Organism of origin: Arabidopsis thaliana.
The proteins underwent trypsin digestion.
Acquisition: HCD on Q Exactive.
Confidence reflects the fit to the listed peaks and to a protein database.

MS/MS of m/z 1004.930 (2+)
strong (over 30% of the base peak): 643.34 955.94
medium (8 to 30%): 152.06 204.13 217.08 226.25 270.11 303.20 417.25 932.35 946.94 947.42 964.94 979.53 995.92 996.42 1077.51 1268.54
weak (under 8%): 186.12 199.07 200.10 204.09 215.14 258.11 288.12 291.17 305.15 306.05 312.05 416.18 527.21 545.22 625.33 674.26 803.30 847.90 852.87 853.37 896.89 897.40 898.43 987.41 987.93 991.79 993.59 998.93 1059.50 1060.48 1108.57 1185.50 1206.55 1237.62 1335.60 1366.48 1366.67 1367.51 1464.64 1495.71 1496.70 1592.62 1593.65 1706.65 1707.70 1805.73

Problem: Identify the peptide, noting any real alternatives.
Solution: DTAQEEEEPRT[Phospho]PENVGK
Assignment confidence: 99%

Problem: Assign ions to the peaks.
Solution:
- precursor-H3PO4^2+, 955.94
- y6, 643.34
- precursor-NH3^2+, 996.42
- b11-H3PO4, 1268.54
- y2, 204.13
- y9, 1077.51
- precursor-H2O^2+, 995.92
- y9-H3PO4, 979.53
- y4, 417.25
- y3, 303.20
- b8, 932.35
- b3-H2O, 270.11
- b2, 217.08
- b4, 416.18
- b15, 1805.73
- b6, 674.26
- y13-H3PO4, 1495.71
- b5, 545.22
- b7, 803.30
- y15^2+ M+1, 897.40
- b13, 1592.62
- b14, 1706.65
- y2-H2O, 186.12
- y12, 1464.64
- y16-H3PO4^2+, 898.43
- b2-H2O, 199.07
- y11, 1335.60
- y9-H2O, 1059.50
- y15^2+, 896.89
- AQ internal, 200.10
- y9-NH3, 1060.48
- y14-NH3^2+ M+1, 853.37
- b3, 288.12
- y11-H3PO4, 1237.62
- y10, 1206.55
- y15-H3PO4^2+, 847.90
- b5-H2O, 527.21
- b10, 1185.50
- y10-H3PO4, 1108.57
- QE internal, 258.11
- y14-NH3^2+, 852.87
- y6-H2O, 625.33